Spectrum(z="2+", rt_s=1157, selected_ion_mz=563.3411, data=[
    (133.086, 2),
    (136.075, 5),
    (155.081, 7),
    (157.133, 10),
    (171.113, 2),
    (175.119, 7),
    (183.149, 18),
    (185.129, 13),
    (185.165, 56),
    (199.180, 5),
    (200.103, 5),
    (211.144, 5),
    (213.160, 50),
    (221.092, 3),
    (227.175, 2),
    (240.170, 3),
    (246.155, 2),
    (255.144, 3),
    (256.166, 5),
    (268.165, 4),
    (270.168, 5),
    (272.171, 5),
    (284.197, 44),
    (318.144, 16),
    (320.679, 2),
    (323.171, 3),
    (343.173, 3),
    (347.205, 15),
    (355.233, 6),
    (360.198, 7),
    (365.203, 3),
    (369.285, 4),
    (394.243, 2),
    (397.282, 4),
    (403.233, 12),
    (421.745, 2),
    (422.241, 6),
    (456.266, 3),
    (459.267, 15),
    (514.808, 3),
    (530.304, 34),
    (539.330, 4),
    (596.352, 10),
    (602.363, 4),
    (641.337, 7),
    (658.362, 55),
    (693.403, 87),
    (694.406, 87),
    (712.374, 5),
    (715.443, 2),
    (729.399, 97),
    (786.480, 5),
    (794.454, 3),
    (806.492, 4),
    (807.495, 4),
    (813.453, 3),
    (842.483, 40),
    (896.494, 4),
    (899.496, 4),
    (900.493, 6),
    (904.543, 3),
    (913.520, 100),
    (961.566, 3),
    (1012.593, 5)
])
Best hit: LVALAQAVNAR (99%)
Mods: none
Molecular formula: C49H88N16O14
Matched intensity: 62%
Protein: Ubiquitin-like modifier-activating enzyme 1 (UBA1, P22314)
Observed mass: 1124.668 Da
Order taken from the database: none
Annotated peaks: 157.133 -> internal AL-CO, 171.113 -> internal VA, 175.119 -> y1, 185.129 -> internal AL, 185.165 -> a2, 200.103 -> internal AQ, 213.160 -> b2, 246.155 -> y2, 256.166 -> internal ALA, 284.197 -> b3, 343.173 -> y3-NH3, 355.233 -> internal VALA, 360.198 -> y3, 365.203 -> y7^2+, 369.285 -> a4, 397.282 -> b4, 421.745 -> y8^2+, 459.267 -> y4, 530.304 -> y5, 641.337 -> y6-NH3, 658.362 -> y6, 712.374 -> y7-NH3, 729.399 -> y7, 842.483 -> y8, 896.494 -> y9-NH3, 913.520 -> y9, 1012.593 -> y10

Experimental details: The sample material stems from Homo sapiens. The spectra were recorded with HCD fragmentation.